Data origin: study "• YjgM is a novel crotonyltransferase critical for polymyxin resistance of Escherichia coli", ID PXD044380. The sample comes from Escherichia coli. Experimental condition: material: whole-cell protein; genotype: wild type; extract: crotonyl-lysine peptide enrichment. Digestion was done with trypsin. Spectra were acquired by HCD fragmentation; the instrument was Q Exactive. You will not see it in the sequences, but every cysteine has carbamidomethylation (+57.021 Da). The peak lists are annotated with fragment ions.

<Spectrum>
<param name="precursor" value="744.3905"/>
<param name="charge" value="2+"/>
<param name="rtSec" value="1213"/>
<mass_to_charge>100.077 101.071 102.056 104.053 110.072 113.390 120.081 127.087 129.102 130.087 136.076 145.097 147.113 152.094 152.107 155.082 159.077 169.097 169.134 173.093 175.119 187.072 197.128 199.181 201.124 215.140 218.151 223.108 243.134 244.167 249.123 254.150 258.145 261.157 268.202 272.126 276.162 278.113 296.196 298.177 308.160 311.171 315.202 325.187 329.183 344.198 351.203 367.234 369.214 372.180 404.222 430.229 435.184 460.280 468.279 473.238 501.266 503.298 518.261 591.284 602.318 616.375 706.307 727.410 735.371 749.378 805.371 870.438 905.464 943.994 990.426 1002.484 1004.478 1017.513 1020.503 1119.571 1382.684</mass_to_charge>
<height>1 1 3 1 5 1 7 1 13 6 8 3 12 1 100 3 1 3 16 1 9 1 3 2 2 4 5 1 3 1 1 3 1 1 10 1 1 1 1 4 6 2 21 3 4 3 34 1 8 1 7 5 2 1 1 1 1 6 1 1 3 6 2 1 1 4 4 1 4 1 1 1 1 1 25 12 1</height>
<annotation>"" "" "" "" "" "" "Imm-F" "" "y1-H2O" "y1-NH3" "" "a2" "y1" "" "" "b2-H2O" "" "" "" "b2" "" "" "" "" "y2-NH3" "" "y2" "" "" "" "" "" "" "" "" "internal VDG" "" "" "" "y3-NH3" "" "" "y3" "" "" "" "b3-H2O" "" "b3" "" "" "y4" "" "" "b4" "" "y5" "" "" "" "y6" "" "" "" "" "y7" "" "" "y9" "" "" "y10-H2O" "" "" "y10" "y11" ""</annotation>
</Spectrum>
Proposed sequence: ATK(+68.03)VDGVFTADPAK
Posterior probability: 0.99
Formula: C67H106N16O22 | Precursor error: -0.2 ppm | Bonds covered: 11 of 13 | Protein match: Uridylate kinase (pyrH, P0A7F1) | Protein positions: 164-177 | Observed mass: 1486.766 Da | Order not shown by the fragments: A1-T2, G6-V7